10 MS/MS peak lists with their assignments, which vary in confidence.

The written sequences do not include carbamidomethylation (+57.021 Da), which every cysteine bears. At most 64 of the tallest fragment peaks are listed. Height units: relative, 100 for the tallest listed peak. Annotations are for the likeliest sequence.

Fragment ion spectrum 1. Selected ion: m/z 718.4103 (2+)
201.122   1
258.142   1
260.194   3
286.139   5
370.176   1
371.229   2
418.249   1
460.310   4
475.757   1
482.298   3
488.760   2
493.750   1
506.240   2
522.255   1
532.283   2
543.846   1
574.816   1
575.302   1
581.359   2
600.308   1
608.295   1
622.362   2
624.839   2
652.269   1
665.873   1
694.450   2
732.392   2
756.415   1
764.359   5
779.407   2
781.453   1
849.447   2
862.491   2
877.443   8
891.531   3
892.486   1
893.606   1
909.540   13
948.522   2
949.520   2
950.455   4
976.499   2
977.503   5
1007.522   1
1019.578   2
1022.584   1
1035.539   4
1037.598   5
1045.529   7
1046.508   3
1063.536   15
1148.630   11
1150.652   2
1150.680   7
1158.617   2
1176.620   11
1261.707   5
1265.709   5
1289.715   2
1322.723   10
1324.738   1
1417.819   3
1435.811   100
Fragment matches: nothing assigned
Top hit: no reliable match
Precursor neutral mass: 1434.806 Da

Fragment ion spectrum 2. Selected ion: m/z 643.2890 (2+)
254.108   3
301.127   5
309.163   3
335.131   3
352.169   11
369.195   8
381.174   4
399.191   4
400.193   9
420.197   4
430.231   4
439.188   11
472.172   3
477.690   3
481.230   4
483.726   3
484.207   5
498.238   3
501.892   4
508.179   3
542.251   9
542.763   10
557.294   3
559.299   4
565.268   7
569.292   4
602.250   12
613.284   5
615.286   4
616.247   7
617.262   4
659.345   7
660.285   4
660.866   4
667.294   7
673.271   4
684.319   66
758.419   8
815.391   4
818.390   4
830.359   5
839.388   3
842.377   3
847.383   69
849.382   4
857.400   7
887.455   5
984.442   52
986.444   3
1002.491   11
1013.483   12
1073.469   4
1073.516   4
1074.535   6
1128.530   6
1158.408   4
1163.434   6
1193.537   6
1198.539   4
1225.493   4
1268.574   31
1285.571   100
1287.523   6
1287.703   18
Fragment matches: y_3 at 369.20, y_4 at 498.24, y_5 at 684.32, y_6 at 847.38, y_7 at 984.44, y_8(2+) at 542.25, y_9 at 1198.54, b_4 at 439.19, b_5 at 602.25, y_3-17 at 352.17, y_5-17 at 667.29, y_6-17 at 830.36, y_7-18(2+) at 483.73, y_7-17(2+) at 484.21, int(HY) at 301.13, int(VHY) at 400.19, int(HYWE) at 616.25
Top hit: SDVHYWEHGR (99%)
PTMs: none | Monoisotopic mass: 1284.5636 Da | Organism: Mus musculus | Precursor neutral mass: 1284.563 Da | Order taken from the database: H8-R10

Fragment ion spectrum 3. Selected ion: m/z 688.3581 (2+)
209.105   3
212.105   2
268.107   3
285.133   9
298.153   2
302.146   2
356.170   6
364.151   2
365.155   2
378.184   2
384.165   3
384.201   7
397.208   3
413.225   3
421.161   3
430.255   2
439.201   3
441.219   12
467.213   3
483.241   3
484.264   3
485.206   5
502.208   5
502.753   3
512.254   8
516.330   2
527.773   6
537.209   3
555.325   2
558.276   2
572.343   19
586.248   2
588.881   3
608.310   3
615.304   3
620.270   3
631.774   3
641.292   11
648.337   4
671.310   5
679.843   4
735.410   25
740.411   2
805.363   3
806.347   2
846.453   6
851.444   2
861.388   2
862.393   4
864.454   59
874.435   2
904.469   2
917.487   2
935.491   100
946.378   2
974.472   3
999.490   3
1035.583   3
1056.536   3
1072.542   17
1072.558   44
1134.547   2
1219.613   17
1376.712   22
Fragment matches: y_5 at 572.34, y_6 at 735.41, y_7 at 864.45, y_8 at 935.49, y_9 at 1072.56, y_10 at 1219.61, b_4 at 441.22, b_5 at 512.25, b_6 at 641.29, b_8 at 861.39, b_9 at 974.47, y_5-17 at 555.33, y_7-18 at 846.45, y_8-18 at 917.49, y_9-18(2+) at 527.77, a_4 at 413.23, a_5 at 484.26, p-17(2+) at 679.84, int(FH) at 285.13, int(FHA) at 356.17, int(AEY) at 364.15, int(VFH) at 384.20
Top hit: GVFHAEYGLLNR (99%)
PTMs: none | Monoisotopic mass: 1374.7044 Da | Organism: Mus musculus | Precursor neutral mass: 1374.702 Da | Order taken from the database: G1-V2, L10-R12

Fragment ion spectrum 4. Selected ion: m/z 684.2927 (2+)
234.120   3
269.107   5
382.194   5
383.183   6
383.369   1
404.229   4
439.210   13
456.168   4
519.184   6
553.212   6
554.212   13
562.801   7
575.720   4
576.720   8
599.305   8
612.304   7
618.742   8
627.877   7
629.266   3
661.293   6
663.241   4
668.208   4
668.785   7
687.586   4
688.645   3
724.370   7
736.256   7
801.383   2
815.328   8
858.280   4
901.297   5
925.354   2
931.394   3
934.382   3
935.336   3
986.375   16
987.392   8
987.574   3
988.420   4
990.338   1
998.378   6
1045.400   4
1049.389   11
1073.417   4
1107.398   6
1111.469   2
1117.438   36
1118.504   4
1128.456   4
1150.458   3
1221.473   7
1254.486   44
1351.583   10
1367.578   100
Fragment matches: y_7 at 815.33, y_10 at 1117.44, y_11 at 1254.49, b_3 at 382.19, b_4 at 439.21, b_8 at 935.34, b_9 at 1049.39, b_10(2+) at 575.72, b_11 at 1221.47, y_11-18(2+) at 618.74, p at 1367.58
Top hit: IHMGNCAENTAK with a sodium ion in place of a proton (+21.982 Da); the site is not settled (90%)
Organism: Mus musculus | Precursor neutral mass: 1366.571 Da

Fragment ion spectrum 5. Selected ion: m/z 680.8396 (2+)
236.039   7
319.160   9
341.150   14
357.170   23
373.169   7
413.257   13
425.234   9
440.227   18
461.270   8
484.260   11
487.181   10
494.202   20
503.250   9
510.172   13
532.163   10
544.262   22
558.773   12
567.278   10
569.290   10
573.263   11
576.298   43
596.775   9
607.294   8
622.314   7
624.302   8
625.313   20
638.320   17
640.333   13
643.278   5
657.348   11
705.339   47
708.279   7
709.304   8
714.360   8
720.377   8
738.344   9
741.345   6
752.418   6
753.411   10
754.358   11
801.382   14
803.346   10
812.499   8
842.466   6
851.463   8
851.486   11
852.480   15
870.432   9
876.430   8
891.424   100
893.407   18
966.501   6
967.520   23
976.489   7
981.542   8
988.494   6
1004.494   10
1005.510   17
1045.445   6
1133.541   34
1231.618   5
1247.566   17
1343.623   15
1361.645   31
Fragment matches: y_4 at 461.27, y_5 at 576.30, y_6 at 705.34, y_7 at 891.42, y_8 at 1004.49, y_9 at 1133.54, y_9(2+) at 567.28, y_10 at 1247.57, y_10(2+) at 624.30, b_3 at 357.17, y_9-17(2+) at 558.77, b_5-18 at 638.32, int(EDK) at 373.17
Top hit: LNELWEDKEGK (99%)
PTMs: none | Monoisotopic mass: 1359.6670 Da | Organism: Mus musculus | Precursor neutral mass: 1359.665 Da | Order taken from the database: K8-K11

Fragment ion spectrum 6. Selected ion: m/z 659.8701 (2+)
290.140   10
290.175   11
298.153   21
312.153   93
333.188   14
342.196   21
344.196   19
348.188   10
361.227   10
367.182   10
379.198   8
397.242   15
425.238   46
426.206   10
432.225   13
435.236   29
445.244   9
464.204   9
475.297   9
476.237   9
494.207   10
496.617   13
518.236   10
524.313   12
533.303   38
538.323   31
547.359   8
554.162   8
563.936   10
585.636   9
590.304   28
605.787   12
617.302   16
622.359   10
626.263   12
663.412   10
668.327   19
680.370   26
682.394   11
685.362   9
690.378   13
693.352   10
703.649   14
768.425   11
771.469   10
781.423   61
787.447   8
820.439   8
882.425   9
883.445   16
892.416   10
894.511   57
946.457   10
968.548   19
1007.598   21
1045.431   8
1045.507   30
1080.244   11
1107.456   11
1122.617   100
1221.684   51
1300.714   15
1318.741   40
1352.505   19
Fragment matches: y_2 at 333.19, y_4 at 533.30, y_5 at 680.37, y_6 at 781.42, y_7 at 894.51, y_8 at 1007.60, y_9 at 1122.62, y_10 at 1221.68, b_3 at 312.15, b_4 at 425.24, b_5 at 538.32, b_7-18 at 768.43, b_9-18 at 968.55, a_4 at 397.24, p at 1318.74, int(TFV) at 348.19
Top hit: PVDILTFVTWK (99%)
PTMs: none | Monoisotopic mass: 1317.7333 Da | Organism: Mus musculus | Precursor neutral mass: 1317.726 Da | Order taken from the database: V8-T9, W10-K11

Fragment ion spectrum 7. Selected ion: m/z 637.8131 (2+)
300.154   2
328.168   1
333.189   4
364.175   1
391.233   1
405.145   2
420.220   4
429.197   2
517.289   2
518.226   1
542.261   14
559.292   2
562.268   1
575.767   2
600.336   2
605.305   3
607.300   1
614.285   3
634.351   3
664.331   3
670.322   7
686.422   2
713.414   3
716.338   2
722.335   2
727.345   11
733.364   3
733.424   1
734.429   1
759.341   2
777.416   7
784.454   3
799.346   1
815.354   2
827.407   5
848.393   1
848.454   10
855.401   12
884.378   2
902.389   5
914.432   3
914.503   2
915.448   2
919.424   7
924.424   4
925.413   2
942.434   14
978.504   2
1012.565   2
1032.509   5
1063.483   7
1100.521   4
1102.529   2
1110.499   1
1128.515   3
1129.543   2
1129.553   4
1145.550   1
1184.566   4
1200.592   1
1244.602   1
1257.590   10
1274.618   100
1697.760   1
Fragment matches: nothing assigned
Top hit: no confident match
Precursor neutral mass: 1273.612 Da

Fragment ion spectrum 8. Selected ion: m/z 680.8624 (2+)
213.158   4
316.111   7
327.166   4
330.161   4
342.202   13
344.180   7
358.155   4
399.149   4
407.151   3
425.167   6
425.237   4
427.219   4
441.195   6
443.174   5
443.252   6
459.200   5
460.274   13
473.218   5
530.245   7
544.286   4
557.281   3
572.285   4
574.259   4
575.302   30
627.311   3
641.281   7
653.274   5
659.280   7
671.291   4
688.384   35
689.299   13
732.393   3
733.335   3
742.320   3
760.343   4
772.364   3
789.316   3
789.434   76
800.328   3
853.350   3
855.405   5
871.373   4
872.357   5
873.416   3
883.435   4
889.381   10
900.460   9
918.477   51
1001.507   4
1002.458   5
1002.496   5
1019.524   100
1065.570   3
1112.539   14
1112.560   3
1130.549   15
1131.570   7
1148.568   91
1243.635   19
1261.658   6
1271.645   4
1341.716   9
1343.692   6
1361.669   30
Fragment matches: y_4 at 460.27, y_5 at 575.30, y_6 at 688.38, y_7 at 789.43, y_8 at 918.48, y_9 at 1019.52, y_10 at 1148.57, y_11 at 1261.66, b_2 at 213.16, b_3 at 342.20, b_4 at 443.25, b_5 at 572.29, y_8-18 at 900.46, y_9-18 at 1001.51, y_9-17 at 1002.50, y_10-18 at 1130.55, y_11-18 at 1243.64, b_4-18 at 425.24, b_8-18 at 883.44, int(DEA) at 316.11, int(LET) at 344.18
Top hit: VLETETLDEAIK (99%)
PTMs: none | Monoisotopic mass: 1359.7133 Da | Organism: Mus musculus | Precursor neutral mass: 1359.710 Da | Order taken from the database: E9-K12

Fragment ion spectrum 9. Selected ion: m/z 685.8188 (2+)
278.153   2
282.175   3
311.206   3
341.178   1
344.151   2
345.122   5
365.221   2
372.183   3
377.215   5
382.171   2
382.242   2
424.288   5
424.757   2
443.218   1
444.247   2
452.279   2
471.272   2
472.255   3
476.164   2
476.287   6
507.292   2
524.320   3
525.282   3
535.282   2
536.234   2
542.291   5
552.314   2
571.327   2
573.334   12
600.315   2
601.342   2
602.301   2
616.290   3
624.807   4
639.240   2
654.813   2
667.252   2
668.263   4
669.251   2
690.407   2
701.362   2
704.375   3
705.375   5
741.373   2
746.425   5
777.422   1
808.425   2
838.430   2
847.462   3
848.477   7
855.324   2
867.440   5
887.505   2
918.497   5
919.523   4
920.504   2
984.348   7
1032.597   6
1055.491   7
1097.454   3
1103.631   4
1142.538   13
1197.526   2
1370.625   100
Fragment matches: nothing assigned
Top hit: no peptide assigned
Precursor neutral mass: 1369.623 Da

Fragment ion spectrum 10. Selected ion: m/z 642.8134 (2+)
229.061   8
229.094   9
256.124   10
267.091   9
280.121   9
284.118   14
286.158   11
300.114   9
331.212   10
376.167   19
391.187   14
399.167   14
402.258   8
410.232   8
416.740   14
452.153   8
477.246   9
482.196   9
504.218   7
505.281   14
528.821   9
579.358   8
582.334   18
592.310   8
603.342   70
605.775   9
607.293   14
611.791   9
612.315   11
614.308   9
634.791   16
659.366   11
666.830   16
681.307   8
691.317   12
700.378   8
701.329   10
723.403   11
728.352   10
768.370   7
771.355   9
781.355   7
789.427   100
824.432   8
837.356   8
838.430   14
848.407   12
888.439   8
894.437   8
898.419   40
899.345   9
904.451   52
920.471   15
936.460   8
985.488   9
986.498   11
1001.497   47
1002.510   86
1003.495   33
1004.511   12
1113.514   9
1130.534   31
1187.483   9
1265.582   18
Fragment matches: y_3 at 391.19, y_5 at 603.34, y_6 at 789.43, y_7 at 904.45, y_8 at 1001.50, y_9 at 1130.53, y_10(2+) at 614.31, b_7 at 781.36, b_8 at 894.44, y_9-17 at 1113.51, int(PDW) at 399.17
Top hit: GPEPDWVLSER (99%)
PTMs: none | Monoisotopic mass: 1283.6146 Da | Organism: Mus musculus | Precursor neutral mass: 1283.612 Da | Order taken from the database: S9-R11

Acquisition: In terms of species, the sample is from Mus musculus. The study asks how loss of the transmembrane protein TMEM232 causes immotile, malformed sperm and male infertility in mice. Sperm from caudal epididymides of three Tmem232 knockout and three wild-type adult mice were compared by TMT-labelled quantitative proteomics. The proteins underwent trypsin digestion. The mass spectrometer was timsTOF Pro. Fragment peaks have been charge-reduced to 1+ wherever their charge could be determined.